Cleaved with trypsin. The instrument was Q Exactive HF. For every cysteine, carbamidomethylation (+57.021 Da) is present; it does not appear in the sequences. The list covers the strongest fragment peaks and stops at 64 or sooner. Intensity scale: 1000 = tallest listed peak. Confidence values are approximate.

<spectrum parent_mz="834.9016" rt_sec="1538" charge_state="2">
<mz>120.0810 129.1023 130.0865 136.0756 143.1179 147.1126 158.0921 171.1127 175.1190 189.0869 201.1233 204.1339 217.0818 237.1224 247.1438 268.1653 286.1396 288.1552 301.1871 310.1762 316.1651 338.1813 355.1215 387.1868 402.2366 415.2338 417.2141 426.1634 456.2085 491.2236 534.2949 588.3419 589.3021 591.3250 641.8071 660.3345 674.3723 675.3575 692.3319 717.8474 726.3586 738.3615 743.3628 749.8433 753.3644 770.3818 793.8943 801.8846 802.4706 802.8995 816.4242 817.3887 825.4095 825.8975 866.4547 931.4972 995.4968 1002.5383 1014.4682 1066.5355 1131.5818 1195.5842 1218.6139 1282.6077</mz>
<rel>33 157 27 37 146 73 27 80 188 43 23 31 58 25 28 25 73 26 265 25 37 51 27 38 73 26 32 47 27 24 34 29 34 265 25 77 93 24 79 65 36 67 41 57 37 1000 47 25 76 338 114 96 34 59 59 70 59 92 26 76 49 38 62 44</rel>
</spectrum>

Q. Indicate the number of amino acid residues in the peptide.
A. It contains 15 residues.

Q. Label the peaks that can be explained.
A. 175.1190: y(1), 338.1813: y(2), 591.3250: y(5), 738.3615: y(6), 866.4547: y(7), 995.4968: y(8), 1066.5355: y(9), 1195.5842: y(10), 1282.6077: y(11), 641.8071: y(11)++, 692.3319: y(12)++, 749.8433: y(13)++, 171.1127: b(2), 286.1396: b(3), 387.1868: b(4), 158.0921: y(1)-NH3, 931.4972: y(8)-CH4SO, 1002.5383: y(9)-CH4SO, 1131.5818: y(10)-CH4SO, 1218.6139: y(11)-CH4SO, 660.3345: y(12)-CH4SO++, 717.8474: y(13)-CH4SO++, 456.2085: b(5)-H2O, 1014.4682: b(10)-CH4SO, 143.1179: a(2), 802.8995: prec-CH4SO++, 825.8975: prec-H2O++, 417.2141: PGVY internal, 136.0756: imm. Y

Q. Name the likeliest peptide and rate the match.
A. GIDTSEAEKM[Oxidation]PGVYR [99%]

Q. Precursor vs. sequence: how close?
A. Expected m/z 834.8985; deviation +3.7 ppm.